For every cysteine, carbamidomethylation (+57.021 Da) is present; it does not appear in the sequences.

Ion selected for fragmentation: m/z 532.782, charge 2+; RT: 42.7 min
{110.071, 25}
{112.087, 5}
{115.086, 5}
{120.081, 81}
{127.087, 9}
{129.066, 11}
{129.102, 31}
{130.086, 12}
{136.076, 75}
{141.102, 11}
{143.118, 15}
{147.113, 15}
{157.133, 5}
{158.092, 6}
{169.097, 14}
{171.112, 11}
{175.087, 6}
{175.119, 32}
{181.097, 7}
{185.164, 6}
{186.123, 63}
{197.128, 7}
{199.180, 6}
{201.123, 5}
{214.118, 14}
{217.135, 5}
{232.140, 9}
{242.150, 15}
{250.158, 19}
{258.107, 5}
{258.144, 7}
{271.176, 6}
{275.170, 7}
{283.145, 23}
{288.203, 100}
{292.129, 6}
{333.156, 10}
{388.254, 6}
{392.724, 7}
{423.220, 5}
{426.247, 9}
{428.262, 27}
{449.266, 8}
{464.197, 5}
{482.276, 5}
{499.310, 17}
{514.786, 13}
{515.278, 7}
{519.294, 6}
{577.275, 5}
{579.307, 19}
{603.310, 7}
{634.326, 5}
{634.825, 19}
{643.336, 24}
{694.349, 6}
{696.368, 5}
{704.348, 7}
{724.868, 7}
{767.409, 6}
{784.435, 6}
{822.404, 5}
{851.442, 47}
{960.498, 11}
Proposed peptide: NVGFQMLQK 99%
Elemental formula: C47H77N13O13S; Calculated monoisotopic mass: 1063.5485 Da; From protein: SURP and G-patch domain-containing protein 2 (Sugp2, Q8CH09); Location: 998-1006; Protein's organism: Mus musculus; Order taken from the database: N1-V2, G3-Q5
Peak identities:
{110.071, 25} ?
{112.087, 5} ?
{115.086, 5} ?
{120.081, 81} imm F
{127.087, 9} ?
{129.066, 11} ?
{129.102, 31} y1-18
{130.086, 12} y1-17
{136.076, 75} ?
{141.102, 11} ?
{143.118, 15} ?
{147.113, 15} y1
{157.133, 5} ?
{158.092, 6} ?
{169.097, 14} ?
{171.112, 11} ?
{175.087, 6} ?
{175.119, 32} ?
{181.097, 7} ?
{185.164, 6} ?
{186.123, 63} a2
{197.128, 7} ?
{199.180, 6} ?
{201.123, 5} ?
{214.118, 14} b2
{217.135, 5} ?
{232.140, 9} ?
{242.150, 15} ?
{250.158, 19} ?
{258.107, 5} ?
{258.144, 7} y2-17
{271.176, 6} ?
{275.170, 7} y2
{283.145, 23} ?
{288.203, 100} ?
{292.129, 6} ?
{333.156, 10} int(GFQ)
{388.254, 6} y3
{392.724, 7} ?
{423.220, 5} ?
{426.247, 9} ?
{428.262, 27} ?
{449.266, 8} ?
{464.197, 5} int(GFQM)
{482.276, 5} ?
{499.310, 17} ?
{514.786, 13} ?
{515.278, 7} ?
{519.294, 6} y4
{577.275, 5} ?
{579.307, 19} ?
{603.310, 7} ?
{634.326, 5} ?
{634.825, 19} ?
{643.336, 24} ?
{694.349, 6} ?
{696.368, 5} ?
{704.348, 7} ?
{724.868, 7} ?
{767.409, 6} ?
{784.435, 6} ?
{822.404, 5} ?
{851.442, 47} y7
{960.498, 11} ?

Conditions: The study covers Homo sapiens and Mus musculus. Sample details: strain: C57BL/6; material: cerebellum; genotype: wild type; extract: whole tissue lysate (8 M urea); method: Orbitrap Exploris 480. The proteins were cleaved with trypsin. MS/MS fragmentation: HCD.